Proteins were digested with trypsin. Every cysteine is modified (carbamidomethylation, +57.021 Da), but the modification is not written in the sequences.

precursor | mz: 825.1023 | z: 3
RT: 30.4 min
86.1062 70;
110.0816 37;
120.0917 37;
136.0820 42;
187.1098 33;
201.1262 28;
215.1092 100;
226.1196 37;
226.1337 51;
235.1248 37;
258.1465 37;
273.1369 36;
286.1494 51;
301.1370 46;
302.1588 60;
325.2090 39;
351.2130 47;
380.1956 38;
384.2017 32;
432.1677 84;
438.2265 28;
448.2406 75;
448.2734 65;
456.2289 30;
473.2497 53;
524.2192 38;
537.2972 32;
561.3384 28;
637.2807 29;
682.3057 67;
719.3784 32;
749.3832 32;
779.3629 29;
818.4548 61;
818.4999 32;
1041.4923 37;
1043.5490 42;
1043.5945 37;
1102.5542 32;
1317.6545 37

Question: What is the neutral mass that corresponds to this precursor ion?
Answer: 2472.285 Da, i.e. (m/z − 1.00728) × 3.

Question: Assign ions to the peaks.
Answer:
y3 +GFK: 351.2130
y4 +P: 448.2406
y5 +L: 561.3384
y8 +VGT: 818.4548
y10 +PQ: 1043.5945
b2 +NW: 301.1370
b3 +M: 432.1677
b5 +IH: 682.3057
b6 +P: 779.3629
b8 +YV: 1041.4923
b10 +YL: 1317.6545
a2: 273.1369
internal VGT: 258.1465

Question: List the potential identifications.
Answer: NWMIHPYVYLIPQVGTLPGFK (0.99)

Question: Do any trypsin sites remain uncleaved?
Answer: No missed sites.

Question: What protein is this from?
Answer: Outer membrane beta-barrel protein HofC (hofC, A0A0T6M6C4, Helicobacter pylori), residues 264 to 284.

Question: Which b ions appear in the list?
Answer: b2, b3, b5, b6, b8 and b10.

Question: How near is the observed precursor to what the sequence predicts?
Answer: Theory gives m/z 825.1082; the error is then -7.2 ppm.